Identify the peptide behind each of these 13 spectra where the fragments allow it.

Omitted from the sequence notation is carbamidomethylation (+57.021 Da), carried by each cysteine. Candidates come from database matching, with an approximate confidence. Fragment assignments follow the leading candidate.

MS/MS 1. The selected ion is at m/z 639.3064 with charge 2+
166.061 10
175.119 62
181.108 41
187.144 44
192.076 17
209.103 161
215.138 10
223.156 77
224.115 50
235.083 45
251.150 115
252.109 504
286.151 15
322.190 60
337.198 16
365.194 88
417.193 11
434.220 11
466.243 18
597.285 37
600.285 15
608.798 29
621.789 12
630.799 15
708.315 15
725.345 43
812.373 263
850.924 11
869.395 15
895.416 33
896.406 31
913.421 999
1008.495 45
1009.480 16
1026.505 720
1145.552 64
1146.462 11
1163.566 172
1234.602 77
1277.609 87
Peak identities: 175.119 y1 +R; 434.220 y3 +MQ; 597.285 y4 +Y; 725.345 y5 +Q; 812.373 y6 +S; 913.421 y7 +T; 1026.505 y8 +L; 1163.566 y9 +H; 252.109 b2 +(carb)-AH; 365.194 b3 +L; 466.243 b4 +T; 286.151 y2-NH3; 417.193 y3-NH3; 708.315 y5-NH3; 895.416 y7-H2O; 1008.495 y8-H2O; 1009.480 y8-NH3; 1145.552 y9-H2O; 224.115 a2; 337.198 a3; 630.799 precursor-NH3^2; 1277.609 precursor; 187.144 int LT-CO; 215.138 int LT; 223.156 int HL-CO; 251.150 int HL
Proposed peptide: (carb)-AHLTSQYMQR
Conf.: 85%
Alternative assignments: another sequence or form (prob. 15%)

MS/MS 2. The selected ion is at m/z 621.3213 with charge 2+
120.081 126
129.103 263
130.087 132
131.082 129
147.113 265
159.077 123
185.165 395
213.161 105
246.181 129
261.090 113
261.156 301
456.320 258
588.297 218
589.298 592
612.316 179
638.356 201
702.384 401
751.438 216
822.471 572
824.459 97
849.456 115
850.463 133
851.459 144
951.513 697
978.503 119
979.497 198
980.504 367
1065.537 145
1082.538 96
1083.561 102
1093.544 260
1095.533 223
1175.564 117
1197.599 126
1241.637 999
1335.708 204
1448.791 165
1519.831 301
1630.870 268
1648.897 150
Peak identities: 147.113 y1 +K; 638.356 y5; 751.438 y6 +L; 822.471 y7 +A; 951.513 y8 +E; 1082.538 y9 +M; 159.077 b2 +SA; 129.103 y1-H2O; 130.087 y1-NH3; 1065.537 y9-NH3; 131.082 a2
Proposed peptide: SAMEALTNIYK picked at isotope +1
Conf.: 90%
Alternative assignments: none

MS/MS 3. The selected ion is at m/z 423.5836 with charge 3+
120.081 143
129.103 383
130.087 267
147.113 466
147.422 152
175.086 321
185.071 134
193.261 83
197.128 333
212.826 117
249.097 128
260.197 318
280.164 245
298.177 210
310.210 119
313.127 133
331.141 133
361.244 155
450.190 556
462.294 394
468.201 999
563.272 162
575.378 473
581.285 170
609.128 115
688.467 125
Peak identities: 147.113 y1 +K; 260.197 y2 +L; 361.244 y3 +T; 462.294 y4 +T; 575.378 y5 +L; 688.467 y6 +I; 331.141 b2 +W(ox)Q; 468.201 b3 +H; 581.285 b4 +I; 129.103 y1-H2O; 130.087 y1-NH3; 313.127 b2-H2O; 450.190 b3-H2O; 563.272 b4-H2O; 175.086 a1
Proposed peptide: W(ox)QHIILTTLK
Conf.: 70%
Alternative assignments: another sequence or form (prob. 30%)

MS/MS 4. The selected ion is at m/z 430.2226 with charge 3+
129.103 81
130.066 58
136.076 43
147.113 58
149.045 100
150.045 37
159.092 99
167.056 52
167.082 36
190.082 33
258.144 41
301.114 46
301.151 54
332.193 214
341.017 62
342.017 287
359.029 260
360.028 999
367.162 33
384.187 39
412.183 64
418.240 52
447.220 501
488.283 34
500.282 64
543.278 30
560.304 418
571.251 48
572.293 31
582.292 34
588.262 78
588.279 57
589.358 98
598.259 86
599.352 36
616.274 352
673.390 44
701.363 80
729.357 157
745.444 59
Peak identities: 147.113 y1 +K; 332.193 y3 +GQ; 447.220 y4 +N(deam); 560.304 y5 +I; 673.390 y6 +I; 301.151 b3 +KGD; 616.274 b5 +EW; 729.357 b6 +I; 129.103 y1-H2O; 258.144 y2-NH3; 543.278 y5-NH3; 412.183 b4-H2O; 598.259 b5-H2O; 588.279 a5; 701.363 a6; 301.114 int N(deam)GQ; 159.092 imm(W)
Proposed peptide: KGDEWIIN(deam)GQK
Conf.: 99%
Alternative assignments: none

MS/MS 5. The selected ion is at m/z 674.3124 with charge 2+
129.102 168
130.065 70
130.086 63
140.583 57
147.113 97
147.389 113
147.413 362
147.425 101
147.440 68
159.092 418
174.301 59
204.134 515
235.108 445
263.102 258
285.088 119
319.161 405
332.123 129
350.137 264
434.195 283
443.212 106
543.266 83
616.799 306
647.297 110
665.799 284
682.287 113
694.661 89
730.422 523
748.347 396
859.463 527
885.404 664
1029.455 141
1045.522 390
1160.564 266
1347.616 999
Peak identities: 147.113 y1 +K; 204.134 y2 +G; 319.161 y3 +N(deam); 434.195 y4 +D; 647.297 y6 +NV; 748.347 y7 +T; 885.404 y8 +H; 443.212 y8^2; 543.266 y10^2 +SL; 616.799 y11^2 +F; 263.102 b2 +DF; 350.137 b3 +S; 1029.455 b9; 129.102 y1-H2O; 130.086 y1-NH3; 332.123 b3-H2O; 235.108 a2; 665.799 precursor-NH3^2; 1347.616 precursor
Proposed peptide: DFSLHTNVDN(deam)GK
Conf.: 99%
Alternative assignments: none

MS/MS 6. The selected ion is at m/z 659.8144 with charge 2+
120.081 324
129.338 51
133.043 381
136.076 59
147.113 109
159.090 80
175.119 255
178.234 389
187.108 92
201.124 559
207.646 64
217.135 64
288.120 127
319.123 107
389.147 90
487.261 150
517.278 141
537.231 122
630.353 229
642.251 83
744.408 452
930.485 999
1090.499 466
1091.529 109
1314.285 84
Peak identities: 175.119 y1 +R; 517.278 y4 +N(deam)NI; 630.353 y5 +L; 744.408 y6 +N; 930.485 y7 +W; 1090.499 y8 +C; 389.147 b3 +DIC; 201.124 a2; 133.043 imm(C(cam)); 159.090 imm(W)
Proposed peptide: DICWNLN(deam)NIR
Conf.: 65%
Alternative assignments: DICWNLNN(deam)IR (prob. 35%)
Same sequence; the site is what is uncertain.

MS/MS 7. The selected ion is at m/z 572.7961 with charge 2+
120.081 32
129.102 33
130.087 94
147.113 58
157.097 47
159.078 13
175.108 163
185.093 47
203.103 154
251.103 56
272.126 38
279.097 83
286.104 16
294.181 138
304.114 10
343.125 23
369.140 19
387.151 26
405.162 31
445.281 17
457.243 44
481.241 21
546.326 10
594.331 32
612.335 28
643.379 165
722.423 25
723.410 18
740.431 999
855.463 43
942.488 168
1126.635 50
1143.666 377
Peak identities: 147.113 y1 +K; 445.281 y4 +ANI; 546.326 y5 +T; 643.379 y6 +P; 740.431 y7 +P; 855.463 y8 +D; 942.488 y9 +S; 203.103 b2 +TT; 405.162 b4 +SD; 129.102 y1-H2O; 130.087 y1-NH3; 722.423 y7-H2O; 723.410 y7-NH3; 185.093 b2-H2O; 272.126 b3-H2O; 387.151 b4-H2O; 175.108 a2; 286.104 int TSD-H2O; 304.114 int TSD; 481.241 int PPTAN
Proposed peptide: TTSDPPTANIK
Conf.: 99%
Alternative assignments: none

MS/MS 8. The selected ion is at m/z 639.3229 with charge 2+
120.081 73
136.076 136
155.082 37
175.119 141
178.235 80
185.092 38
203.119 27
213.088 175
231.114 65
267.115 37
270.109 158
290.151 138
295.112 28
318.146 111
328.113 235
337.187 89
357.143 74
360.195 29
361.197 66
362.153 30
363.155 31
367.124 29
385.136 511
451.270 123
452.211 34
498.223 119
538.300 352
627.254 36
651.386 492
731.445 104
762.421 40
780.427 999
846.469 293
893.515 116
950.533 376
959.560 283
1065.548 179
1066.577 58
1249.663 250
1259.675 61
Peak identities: 175.119 y1 +R; 451.270 y3 +YI; 538.300 y4 +S; 651.386 y5 +I; 780.427 y6 +E; 893.515 y7 +L; 950.533 y8 +G; 1065.548 y9 +D; 213.088 b2 +(fo)-SP; 328.113 b3 +D; 385.136 b4 +G; 498.223 b5 +L; 627.254 b6 +E; 762.421 y6-H2O; 367.124 b4-H2O; 185.092 a2; 357.143 a4; 270.109 int PDG; 136.076 imm(Y)
Proposed peptide: (fo)-SPDGLEISYIR
Conf.: 90%
Alternative assignments: none

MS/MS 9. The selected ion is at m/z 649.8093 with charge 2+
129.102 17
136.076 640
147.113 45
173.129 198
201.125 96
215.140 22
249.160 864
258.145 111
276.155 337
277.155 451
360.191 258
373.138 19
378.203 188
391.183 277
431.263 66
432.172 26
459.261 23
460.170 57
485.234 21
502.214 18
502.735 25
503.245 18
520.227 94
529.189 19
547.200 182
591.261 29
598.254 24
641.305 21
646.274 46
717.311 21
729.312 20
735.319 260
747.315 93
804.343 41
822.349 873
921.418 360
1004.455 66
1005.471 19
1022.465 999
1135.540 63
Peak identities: 147.113 y1 +K; 276.155 y2 +E; 391.183 y3 +N(deam); 520.227 y4 +E; 591.261 y5 +A; 735.319 y7 +SG; 822.349 y8 +S; 921.418 y9 +V; 1022.465 y10 +T; 1135.540 y11 +L; 277.155 b2 +YL; 378.203 b3 +T; 129.102 y1-H2O; 258.145 y2-H2O; 502.214 y4-H2O; 717.311 y7-H2O; 804.343 y8-H2O; 1004.455 y10-H2O; 502.735 y10-H2O^2; 360.191 b3-H2O; 459.261 b4-H2O; 249.160 a2; 173.129 int TV-CO; 201.125 int TV; 215.140 int LT; 373.138 int GAEN(deam); 136.076 imm(Y)
Proposed peptide: YLTVSSGAEN(deam)EK
Conf.: 99%
Alternative assignments: none

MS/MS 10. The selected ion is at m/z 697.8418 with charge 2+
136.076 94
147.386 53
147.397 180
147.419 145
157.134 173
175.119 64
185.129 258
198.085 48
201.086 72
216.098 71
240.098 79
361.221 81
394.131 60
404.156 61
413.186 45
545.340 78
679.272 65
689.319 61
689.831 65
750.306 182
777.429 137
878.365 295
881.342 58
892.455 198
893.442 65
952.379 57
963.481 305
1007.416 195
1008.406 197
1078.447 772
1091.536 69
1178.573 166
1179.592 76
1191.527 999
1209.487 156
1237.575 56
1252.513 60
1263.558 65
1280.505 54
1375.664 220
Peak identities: 175.119 y1 +R; 361.221 y3 +SV; 545.340 y5 +AI; 777.429 y7 +TM; 892.455 y8 +D; 963.481 y9 +A; 1091.536 y10 +Q; 1178.573 y11 +S; 216.098 b2 +QS; 198.085 b2-H2O
Proposed peptide: QSSQADTMAISVR picked at isotope +1
Conf.: 99%
Alternative assignments: none

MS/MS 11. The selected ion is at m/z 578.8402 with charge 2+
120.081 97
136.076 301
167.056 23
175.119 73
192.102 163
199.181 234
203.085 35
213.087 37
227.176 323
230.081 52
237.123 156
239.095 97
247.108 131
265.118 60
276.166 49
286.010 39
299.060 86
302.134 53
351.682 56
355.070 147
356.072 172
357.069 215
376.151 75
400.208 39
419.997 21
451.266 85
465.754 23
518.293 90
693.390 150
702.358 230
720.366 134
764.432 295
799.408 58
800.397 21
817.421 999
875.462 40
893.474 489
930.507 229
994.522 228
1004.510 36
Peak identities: 175.119 y1 +R; 276.166 y2 +T; 518.293 y4 +LE; 720.366 y5 +W(ox); 817.421 y6 +P; 930.507 y7 +L; 465.754 y7^2; 227.176 b2 +LL; 702.358 y5-H2O; 351.682 y5-H2O^2; 799.408 y6-H2O; 800.397 y6-NH3; 400.208 y6-H2O^2; 199.181 a2
Proposed peptide: LLLPW(ox)LETR
Conf.: 75%
Alternative assignments: another sequence or form (prob. 25%)

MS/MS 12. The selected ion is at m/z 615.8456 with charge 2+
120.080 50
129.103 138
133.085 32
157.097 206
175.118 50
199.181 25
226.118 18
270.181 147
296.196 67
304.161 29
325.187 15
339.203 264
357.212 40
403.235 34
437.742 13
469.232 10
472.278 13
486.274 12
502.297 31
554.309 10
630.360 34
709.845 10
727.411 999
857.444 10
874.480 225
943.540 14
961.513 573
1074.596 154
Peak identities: 175.118 y1 +R; 304.161 y2 +E; 403.235 y3 +V; 502.297 y4 +V; 630.360 y5 +Q; 727.411 y6 +P; 874.480 y7 +F; 437.742 y7^2; 961.513 y8 +S; 1074.596 y9 +L; 157.097 b1 +(carb)-L; 270.181 b2 +L; 357.212 b3 +S; 857.444 y7-NH3; 339.203 b3-H2O; 486.274 b4-H2O; 129.103 a1; 226.118 int PQ; 325.187 int PQV; 120.080 imm(F)
Proposed peptide: (carb)-LLSFPQVVER
Conf.: 80%
Alternative assignments: another sequence or form (prob. 20%)

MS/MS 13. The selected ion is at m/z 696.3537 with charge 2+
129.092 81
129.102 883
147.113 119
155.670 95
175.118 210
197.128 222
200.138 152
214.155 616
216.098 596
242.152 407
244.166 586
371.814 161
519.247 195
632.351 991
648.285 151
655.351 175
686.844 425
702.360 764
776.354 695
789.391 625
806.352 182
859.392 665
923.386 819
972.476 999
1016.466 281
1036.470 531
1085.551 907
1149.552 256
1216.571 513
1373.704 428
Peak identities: 175.118 y1 +R; 519.247 y4 +ENT; 648.285 y5 +E; 776.354 y6 +Q; 923.386 y7 +M(ox); 1036.470 y8 +L; 1149.552 y9 +L; 242.152 b2 +QL; 1216.571 b10; 859.392 y7-CH4SO; 972.476 y8-CH4SO; 1085.551 y9-CH4SO; 214.155 a2; 686.844 precursor-H2O^2
Proposed peptide: QLLLM(ox)QEENTR picked at isotope +1
Conf.: 99%
Alternative assignments: none

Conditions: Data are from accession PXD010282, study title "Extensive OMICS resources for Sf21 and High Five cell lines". Species in the dataset: Spodoptera frugiperda and Trichoplusia ni. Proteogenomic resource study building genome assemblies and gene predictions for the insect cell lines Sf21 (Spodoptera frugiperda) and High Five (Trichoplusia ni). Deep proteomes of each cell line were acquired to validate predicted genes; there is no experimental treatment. Proteins were proteolysed with trypsin. Peaks come from MaxQuant's processed lists, in which most multiply charged fragments are given as 1+.